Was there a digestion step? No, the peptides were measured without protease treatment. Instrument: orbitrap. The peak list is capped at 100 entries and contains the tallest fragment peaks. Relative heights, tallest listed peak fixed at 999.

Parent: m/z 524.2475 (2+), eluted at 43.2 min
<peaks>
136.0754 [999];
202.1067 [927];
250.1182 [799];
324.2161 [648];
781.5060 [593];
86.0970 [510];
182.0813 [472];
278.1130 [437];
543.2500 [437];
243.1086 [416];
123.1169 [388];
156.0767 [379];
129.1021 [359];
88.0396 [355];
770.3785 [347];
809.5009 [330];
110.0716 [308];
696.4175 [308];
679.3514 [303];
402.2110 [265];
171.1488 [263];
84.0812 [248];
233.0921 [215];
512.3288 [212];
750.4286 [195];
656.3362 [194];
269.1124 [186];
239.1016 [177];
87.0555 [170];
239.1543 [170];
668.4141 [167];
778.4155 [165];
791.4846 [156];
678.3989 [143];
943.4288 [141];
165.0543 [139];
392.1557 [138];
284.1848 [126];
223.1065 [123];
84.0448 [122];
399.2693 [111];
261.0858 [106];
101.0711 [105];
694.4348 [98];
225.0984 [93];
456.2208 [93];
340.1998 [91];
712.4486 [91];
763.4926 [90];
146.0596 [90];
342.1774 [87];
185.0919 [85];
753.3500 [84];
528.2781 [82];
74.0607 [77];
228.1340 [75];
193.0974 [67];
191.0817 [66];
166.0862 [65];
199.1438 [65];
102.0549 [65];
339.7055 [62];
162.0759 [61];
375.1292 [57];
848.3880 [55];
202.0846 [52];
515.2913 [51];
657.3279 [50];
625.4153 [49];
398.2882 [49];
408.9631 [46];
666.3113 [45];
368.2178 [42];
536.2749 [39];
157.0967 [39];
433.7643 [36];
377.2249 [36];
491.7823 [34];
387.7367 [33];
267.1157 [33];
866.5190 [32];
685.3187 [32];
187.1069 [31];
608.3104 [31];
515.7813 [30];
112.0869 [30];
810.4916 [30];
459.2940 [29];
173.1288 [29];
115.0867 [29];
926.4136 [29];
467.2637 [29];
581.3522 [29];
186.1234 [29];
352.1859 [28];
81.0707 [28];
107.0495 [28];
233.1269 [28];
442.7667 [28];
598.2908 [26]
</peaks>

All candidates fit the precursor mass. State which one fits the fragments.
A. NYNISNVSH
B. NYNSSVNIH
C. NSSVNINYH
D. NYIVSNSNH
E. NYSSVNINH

NYNISNVSH, candidate A.

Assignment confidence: almost certain
Fragment annotation: Imm-L/I = 86.10, a1 = 87.06, Imm-H = 110.07, Imm-Y = 136.08, y1 = 156.08, y2-H2O = 225.10, y2 = 243.11, a2 = 250.12, b2-NH3 = 261.09, b2 = 278.11, y3 = 342.18, b3-NH3 = 375.13, b3 = 392.16, y4 = 456.22, y5 = 543.25, y6 = 656.34, y7-NH3 = 753.35, y7 = 770.38